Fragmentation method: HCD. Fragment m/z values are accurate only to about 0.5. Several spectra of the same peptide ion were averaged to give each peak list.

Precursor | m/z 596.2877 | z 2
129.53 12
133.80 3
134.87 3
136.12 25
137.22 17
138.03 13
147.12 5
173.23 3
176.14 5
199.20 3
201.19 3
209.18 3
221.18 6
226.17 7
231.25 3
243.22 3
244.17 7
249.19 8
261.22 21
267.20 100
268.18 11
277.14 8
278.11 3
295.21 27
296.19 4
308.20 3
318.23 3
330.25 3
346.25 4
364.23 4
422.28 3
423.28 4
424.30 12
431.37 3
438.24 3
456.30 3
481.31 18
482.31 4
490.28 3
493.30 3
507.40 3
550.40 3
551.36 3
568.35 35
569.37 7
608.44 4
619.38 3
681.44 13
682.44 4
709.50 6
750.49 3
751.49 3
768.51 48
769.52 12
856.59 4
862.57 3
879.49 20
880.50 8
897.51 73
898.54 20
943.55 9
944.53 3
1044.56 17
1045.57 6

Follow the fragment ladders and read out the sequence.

Precursor m/z = 596.2877, charge = 2+, neutral mass = 1190.561 Da.

The y-ion series, read from the C-terminus, with a start of 19.018 (water plus a proton):
y1 147.12: +128.10 = K/Q
y2 261.22: +114.10 = N
y4 481.31: +220.09 = a gap (could be G + Y, in either order)
y5 568.35: +87.04 = S
y6 681.44: +113.09 = L/I
y7 768.51: +87.07 = S
y8 897.51: +129.00 = E
y9 1044.56: +147.05 = F
Whole peptide (MH+) minus the last y ion: 147.01 = F

b series (read from the N-terminus; start 1.007, a proton):
b2 295.21: +294.20 = a gap (could be F + F, or F + M(+15.99), or M + Y, or M(+15.99) + M(+15.99), in either order)
b(n) 1045.57: +750.36 = a gap that this step does not resolve
Delta mass, final b ion to full peptide (MH+ minus water): 127.99 = K/Q

Together the steps give FFESLS[gap 220.09]N(K/Q), with each open stretch written as its mass. Mass does not tell L from I, so L stands for either.

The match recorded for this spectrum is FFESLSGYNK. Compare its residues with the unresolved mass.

- GY: calculated 220.085, observed 220.09
The whole peptide comes to 1190.561 Da, against 1190.561 measured.

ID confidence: 99%
Explained peaks: 136.12 = imm. Y, 147.12 = y1, 243.22 = y2-H2O, 244.17 = y2-NH3, 261.22 = y2, 267.20 = a2, 277.14 = b2-H2O, 295.21 = b2, 424.30 = y3 or b3, 481.31 = y4, 482.31 = y4 isotope, 493.30 = b4-H2O, 550.40 = y5-H2O, 551.36 = y5-NH3, 568.35 = y5, 569.37 = y5 isotope, 681.44 = y6, 682.44 = y6 isotope, 768.51 = y7, 769.52 = y7 isotope, 879.49 = y8-H2O, 897.51 = y8, 898.54 = y8 isotope, 1044.56 = y9, 1045.57 = b9